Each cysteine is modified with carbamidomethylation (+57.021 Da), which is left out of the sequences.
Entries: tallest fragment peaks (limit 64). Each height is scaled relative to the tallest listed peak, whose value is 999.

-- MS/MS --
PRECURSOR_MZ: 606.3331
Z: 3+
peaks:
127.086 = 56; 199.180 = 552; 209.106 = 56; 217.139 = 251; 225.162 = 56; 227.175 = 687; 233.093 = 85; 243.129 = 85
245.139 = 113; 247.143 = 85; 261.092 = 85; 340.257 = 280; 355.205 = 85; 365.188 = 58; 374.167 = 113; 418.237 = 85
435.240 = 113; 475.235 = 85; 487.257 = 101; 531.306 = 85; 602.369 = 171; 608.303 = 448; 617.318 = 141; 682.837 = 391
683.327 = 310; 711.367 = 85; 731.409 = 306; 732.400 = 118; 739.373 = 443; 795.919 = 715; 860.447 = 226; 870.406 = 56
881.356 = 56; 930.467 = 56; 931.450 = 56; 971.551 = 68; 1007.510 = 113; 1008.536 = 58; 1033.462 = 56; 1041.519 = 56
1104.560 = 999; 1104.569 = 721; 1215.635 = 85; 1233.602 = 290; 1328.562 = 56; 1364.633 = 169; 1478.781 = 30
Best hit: LIILMEPFEEALKDR (prob. 99%)
Mass error: -1.6 ppm
Share of listed intensity explained: 64%
Bonds covered: 10 of 14
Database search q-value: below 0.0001
Peak identities: 418.24 is y3; 602.37 is y5; 731.41 is y6; 860.45 is y7; 1007.51 is y8; 1104.57 is y9; 1233.60 is y10; 617.32 is y10++; 1364.63 is y11; 682.84 is y11++; 739.37 is y12++; 795.92 is y13++; 227.18 is b2; 340.26 is b3; 1215.64 is b10; 608.30 is y10-H2O++; 199.18 is a2; 261.09 is int. ME; 487.26 is int. ILME

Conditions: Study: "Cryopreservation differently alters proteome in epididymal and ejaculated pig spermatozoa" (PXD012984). The sample under study is from Sus scrofa domesticus. The sample: material: spermatozoa. Protease for the digest: trypsin. MS instrument: TripleTOF 5600.